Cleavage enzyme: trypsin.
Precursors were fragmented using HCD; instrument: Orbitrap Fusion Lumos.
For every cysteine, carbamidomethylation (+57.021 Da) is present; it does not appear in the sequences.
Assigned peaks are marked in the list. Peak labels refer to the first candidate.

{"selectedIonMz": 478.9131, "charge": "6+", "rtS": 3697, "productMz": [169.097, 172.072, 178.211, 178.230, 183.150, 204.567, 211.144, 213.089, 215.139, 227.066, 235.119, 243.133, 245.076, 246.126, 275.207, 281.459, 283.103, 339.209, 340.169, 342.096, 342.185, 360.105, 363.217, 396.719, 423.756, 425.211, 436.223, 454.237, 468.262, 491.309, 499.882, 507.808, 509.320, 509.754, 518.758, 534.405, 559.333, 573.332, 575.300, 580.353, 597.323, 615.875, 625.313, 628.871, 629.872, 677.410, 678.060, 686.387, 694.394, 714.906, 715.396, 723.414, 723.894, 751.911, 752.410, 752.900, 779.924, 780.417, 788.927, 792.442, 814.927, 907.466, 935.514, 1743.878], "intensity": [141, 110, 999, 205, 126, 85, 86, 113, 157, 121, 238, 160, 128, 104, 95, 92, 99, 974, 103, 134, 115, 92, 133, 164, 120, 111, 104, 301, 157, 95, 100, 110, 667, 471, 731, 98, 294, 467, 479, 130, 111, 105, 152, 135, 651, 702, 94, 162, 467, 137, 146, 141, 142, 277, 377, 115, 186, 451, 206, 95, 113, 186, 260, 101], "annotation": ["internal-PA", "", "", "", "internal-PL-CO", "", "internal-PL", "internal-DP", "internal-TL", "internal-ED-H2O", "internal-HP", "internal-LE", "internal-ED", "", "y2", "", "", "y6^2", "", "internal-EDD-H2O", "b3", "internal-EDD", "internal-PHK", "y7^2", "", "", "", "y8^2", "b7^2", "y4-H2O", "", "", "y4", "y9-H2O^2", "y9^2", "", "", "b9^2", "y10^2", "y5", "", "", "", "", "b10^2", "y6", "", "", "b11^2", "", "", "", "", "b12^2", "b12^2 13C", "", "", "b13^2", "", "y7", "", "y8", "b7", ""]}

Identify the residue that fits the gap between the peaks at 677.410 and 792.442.
Taking the difference yields 115.032, in agreement with aspartate (D), residue mass 115.027.

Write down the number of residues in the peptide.
Residue count: 24.

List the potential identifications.
MPLK(+114.04)TLHPLLEDGCIEDDPAPHKK
Certainty: confident